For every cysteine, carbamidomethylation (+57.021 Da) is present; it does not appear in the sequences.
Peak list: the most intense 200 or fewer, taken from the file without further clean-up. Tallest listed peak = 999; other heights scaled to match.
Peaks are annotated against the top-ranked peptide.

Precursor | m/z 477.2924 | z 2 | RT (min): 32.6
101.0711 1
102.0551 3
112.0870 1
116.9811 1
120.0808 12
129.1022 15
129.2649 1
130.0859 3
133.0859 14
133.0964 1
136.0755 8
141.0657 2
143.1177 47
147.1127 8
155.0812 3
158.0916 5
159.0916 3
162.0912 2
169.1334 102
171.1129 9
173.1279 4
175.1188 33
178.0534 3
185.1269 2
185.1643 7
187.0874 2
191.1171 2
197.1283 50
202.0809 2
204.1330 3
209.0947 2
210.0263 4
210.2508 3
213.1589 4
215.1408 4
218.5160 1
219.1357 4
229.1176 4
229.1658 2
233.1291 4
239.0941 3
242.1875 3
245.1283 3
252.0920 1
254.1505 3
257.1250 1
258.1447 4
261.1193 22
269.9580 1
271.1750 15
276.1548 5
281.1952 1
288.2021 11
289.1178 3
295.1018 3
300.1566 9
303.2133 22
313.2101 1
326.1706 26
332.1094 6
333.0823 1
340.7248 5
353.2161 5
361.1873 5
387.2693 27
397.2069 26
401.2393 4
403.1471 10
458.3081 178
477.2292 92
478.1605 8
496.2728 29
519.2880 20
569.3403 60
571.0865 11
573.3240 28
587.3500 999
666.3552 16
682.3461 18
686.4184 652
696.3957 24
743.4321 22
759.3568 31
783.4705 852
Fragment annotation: 175.1188: y1 +R | 288.2021: y2 +I | 387.2693: y3 +V | 458.3081: y4 +A | 587.3500: y5 +E | 686.4184: y6 +V | 783.4705: y7 +P | 171.1129: b2 +GI | 496.2728: b5 +PVE | 158.0916: y1-NH3 | 271.1750: y2-NH3 | 569.3403: y5-H2O | 143.1177: a2 | 169.1334: internal PV-CO | 185.1643: internal VI-CO | 197.1283: internal PV | 213.1589: internal VI | 229.1176: internal VE | 300.1566: internal VEA | 326.1706: internal PVE | 397.2069: internal PVEA | 102.0551: imm. E | 112.0870: imm. R-NH3
Proposed peptide: GIPVEAVIR, confident
Modifications: none | Chemical formula: C43H76N12O12 | Calculated mass: 952.5706 Da | Share of listed intensity explained: 86% | Bonds covered: 7 of 8 | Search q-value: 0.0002 | Organism: Chlamydomonas reinhardtii | Precursor neutral mass: 952.570 Da

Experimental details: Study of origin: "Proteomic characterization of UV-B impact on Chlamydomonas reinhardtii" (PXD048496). The origin of the sample is Chlamydomonas reinhardtii. Sample conditions: material: cells, membrane-enriched pellet; treatment: UV-B; time: 16 h; medium: High Salt Medium. The protease here was trypsin. The instrument used was Q Exactive HF.